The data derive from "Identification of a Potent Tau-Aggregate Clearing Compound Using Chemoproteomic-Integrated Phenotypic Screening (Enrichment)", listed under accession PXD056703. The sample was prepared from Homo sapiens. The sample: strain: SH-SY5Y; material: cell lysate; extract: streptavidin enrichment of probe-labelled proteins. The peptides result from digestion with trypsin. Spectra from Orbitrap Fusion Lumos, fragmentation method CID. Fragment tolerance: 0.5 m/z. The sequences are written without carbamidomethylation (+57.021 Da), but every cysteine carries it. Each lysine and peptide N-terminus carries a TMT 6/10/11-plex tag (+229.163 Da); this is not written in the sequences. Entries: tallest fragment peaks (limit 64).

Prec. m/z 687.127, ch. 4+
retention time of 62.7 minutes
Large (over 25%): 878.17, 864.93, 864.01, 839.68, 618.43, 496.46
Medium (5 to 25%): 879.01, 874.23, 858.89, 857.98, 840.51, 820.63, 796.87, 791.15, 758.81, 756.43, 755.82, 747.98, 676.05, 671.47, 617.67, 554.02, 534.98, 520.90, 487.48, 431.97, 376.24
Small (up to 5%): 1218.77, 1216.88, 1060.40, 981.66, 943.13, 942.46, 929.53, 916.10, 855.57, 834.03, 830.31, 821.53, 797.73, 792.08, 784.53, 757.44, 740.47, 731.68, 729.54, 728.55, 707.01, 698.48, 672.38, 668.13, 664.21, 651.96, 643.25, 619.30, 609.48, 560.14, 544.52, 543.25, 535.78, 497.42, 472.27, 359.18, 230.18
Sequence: ELAQIAGRPTEDEDEKEK
Conf.: 99%
Modifications: only the fixed ones
Monoisotopic mass: 2744.4801 Da
Source protein: Protein phosphatase 1G (PPM1G, O15355)
Residues: 113-130
Organism: Homo sapiens
Precursor neutral mass: 2744.479 Da
Residues the ladder does not order: G7-R8, T10-E11, K16-E17
Ion assignments: 359.18 b_1+ | 376.24 y_1+ | 431.97 y_3++ | 472.27 b_2+ | 487.48 y_2-H2O+ or y_4-H2O++ | 496.46 y_4++ | 534.98 b_8++ | 543.25 b_3+ | 618.43 y_6++ | 671.47 b_4+ | 672.38 b_4+ M+1 | 698.48 b_11++ | 755.82 b_12++ | 784.53 b_5+ | 791.15 y_9++ | 796.87 y_17+++ | 820.63 b_13++ | 839.68 y_10++ | 855.57 b_6+ | 878.17 b_14++ | 942.46 b_15++ | 981.66 y_13++